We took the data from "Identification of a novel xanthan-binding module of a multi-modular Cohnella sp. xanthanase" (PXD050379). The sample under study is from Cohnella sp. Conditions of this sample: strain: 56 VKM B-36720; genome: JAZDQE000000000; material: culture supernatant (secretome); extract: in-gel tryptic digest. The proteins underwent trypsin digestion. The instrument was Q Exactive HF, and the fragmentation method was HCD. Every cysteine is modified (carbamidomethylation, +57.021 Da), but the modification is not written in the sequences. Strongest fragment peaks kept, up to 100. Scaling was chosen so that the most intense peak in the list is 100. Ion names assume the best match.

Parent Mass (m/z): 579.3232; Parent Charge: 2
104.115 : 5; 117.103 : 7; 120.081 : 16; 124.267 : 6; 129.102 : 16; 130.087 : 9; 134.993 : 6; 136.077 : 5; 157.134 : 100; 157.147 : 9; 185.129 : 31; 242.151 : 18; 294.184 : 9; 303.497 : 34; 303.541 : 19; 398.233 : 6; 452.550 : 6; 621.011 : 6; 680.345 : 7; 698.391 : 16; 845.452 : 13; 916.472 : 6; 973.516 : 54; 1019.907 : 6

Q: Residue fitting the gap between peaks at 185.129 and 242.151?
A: The gap comes to 57.022. The residue that fits is glycine (G), residue mass 57.021.

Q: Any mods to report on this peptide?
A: No, none.

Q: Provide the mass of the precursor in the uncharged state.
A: M = (m/z − 1.00728) × 2 = 1156.632 Da.

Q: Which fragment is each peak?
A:
m/z 294.184: y2
m/z 698.391: y6
m/z 845.452: y7
m/z 973.516: y9
m/z 185.129: b2
m/z 242.151: b3
m/z 129.102: y1-18
m/z 130.087: y1-17
m/z 157.134: a2
m/z 120.081: immonium F

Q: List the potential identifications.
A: AIGAFFSGLFK [99%]

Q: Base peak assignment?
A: At m/z 157.134: a2, corresponding to the first 2 residues (AI), charge 1+, minus CO.